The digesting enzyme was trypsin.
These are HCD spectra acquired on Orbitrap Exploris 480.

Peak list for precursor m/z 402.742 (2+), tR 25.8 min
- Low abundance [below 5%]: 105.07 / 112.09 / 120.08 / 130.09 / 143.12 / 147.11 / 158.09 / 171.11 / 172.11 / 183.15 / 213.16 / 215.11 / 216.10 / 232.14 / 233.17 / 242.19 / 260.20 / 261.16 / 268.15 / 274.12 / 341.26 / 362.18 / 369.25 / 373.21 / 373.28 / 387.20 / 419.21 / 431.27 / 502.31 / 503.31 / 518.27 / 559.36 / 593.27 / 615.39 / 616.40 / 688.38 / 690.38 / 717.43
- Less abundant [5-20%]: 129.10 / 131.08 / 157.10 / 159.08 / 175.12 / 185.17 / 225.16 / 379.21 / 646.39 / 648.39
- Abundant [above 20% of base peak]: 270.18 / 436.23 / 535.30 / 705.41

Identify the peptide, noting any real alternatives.
1. VGLVGFGR - 99%

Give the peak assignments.
175.12	y1
232.14	y2
379.21	y3
436.23	y4
535.30	y5
268.15	y5++
648.39	y6
705.41	y7
157.10	b2
270.18	b3
369.25	b4
158.09	y1-NH3
215.11	y2-NH3
362.18	y3-NH3
419.21	y4-NH3
518.27	y5-NH3
688.38	y7-NH3
129.10	a2
242.19	a3
341.26	a4
143.12	internal-GL-CO
171.11	internal-GL
185.17	internal-LV-CO
213.16	internal-LV
112.09	immonium R-NH3
120.08	immonium F

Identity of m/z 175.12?
m/z 175.12 corresponds to y1, i.e. the last residue (R), charge 1+.

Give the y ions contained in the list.
y1, y2, y3, y4, y5, y6 and y7.

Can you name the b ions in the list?
b2, b3 and b4.

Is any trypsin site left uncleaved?
No missed cleavages.